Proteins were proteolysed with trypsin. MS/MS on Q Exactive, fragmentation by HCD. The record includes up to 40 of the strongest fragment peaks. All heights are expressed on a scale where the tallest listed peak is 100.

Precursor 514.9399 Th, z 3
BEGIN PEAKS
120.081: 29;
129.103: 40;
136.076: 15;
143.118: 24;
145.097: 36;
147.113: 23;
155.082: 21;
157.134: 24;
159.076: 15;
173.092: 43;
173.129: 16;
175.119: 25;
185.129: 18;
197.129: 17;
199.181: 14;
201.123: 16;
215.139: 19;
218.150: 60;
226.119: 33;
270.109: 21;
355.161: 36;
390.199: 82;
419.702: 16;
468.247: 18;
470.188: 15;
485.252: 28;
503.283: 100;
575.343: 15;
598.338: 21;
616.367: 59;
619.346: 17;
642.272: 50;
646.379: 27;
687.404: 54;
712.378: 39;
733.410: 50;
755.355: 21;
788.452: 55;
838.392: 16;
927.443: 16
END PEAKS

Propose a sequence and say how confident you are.
ATDPQELTALIGDAK
How sure: 0.99

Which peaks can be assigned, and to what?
{"y1": 147.11, "y2": 218.15, "y4": 390.20, "y5": 503.28, "y6": 616.37, "y7": 687.40, "y8": 788.45, "b2": 173.09, "b6": 642.27, "b7": 755.36, "b9": 927.44, "y1-H2O": 129.10, "y2-NH3": 201.12, "y12-H2O^2": 619.35, "b2-H2O": 155.08, "b3-H2O": 270.11, "b8-H2O": 838.39, "a2": 145.10, "internal AL-CO": 157.13, "internal AL": 185.13, "internal LT-H2O": 197.13, "internal LT": 215.14, "internal PQ": 226.12, "internal PQE": 355.16, "internal PQEL": 468.25, "internal DPQE": 470.19}

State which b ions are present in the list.
b2, b6, b7 and b9.

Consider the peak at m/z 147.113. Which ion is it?
The ion y1 accounts for m/z 147.113: the last residue (K), charge 1+.